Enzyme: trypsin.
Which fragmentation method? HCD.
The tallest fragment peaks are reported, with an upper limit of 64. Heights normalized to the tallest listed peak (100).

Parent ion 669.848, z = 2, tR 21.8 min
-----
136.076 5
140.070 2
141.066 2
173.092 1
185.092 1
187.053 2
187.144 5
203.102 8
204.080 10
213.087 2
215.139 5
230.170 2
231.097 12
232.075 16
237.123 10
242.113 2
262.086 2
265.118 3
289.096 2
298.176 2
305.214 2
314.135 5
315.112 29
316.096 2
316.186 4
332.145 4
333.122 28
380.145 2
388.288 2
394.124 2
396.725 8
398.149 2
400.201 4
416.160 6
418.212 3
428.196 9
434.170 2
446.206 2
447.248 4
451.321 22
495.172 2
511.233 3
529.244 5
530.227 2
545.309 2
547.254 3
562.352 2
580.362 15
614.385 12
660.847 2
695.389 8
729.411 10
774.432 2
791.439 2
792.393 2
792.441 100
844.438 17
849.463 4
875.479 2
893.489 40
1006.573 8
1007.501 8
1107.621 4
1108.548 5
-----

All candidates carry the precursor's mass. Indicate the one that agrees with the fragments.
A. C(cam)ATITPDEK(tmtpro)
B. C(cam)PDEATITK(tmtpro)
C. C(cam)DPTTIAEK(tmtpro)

Selected: A, C(cam)ATITPDEK(tmtpro).

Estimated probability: 0.99
Fragment annotation:
mz,ion
792.441,y4
893.489,y5
315.112,b3-H2O
333.122,b3
451.321,y1
232.075,b2
580.362,y2
204.080,a2
428.196,b4-H2O
695.389,y3
1006.573,y6
396.725,y4^2
529.244,b5-H2O
215.139,internal TI
187.144,internal TI-CO
314.135,internal TPD
447.248,y5^2
316.186,internal TIT
1107.621,y7
547.254,b5
418.212,a4
213.087,internal PD
660.847,p-H2O^2
875.479,y5-H2O
298.176,internal TIT-H2O
774.432,y4-H2O
562.352,y2-H2O
305.214,cleaved tag
545.309,y7-H2O^2
446.206,b4
173.092,internal AT
185.092,internal PD-CO